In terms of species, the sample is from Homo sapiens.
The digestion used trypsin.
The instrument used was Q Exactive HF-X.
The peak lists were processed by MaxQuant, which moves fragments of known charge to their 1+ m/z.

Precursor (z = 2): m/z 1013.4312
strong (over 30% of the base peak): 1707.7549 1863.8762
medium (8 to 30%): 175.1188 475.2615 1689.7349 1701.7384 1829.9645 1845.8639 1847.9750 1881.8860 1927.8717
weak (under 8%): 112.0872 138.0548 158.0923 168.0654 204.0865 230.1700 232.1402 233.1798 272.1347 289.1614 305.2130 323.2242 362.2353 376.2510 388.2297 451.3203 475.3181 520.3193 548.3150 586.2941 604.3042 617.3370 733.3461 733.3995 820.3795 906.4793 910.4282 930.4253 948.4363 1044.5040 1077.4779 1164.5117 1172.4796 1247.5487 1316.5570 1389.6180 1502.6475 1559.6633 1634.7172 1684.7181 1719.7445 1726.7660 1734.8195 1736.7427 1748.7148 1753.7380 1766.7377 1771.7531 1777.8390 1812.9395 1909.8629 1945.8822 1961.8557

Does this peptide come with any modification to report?
Yes, this peptide has a TMTpro tag on the N-terminus, phosphorylation on S3 and oxidation on M4.

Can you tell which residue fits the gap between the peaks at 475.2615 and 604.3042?
gap=129.0427; residue=glutamate (E); residue mass=129.0426

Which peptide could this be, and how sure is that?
{"[+304.2071]-GWS[+79.9663]M[+15.9949]SEQSEESVGGR": 0.98}

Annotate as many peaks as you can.
Imm-R-17: 112.09
y1-17: 158.09
y1: 175.12
y2: 232.14
y3-17: 272.13
y3: 289.16
cleaved tag: 305.21
b1: 362.24
y4: 388.23
y5: 475.26
a2: 520.32
b2: 548.32
y6-18: 586.29
y6: 604.30
b3-98: 617.34
y7: 733.35
y8: 820.38
y9-18: 930.43
y9: 948.44
y10: 1077.48
y11: 1164.51
y12-64: 1247.55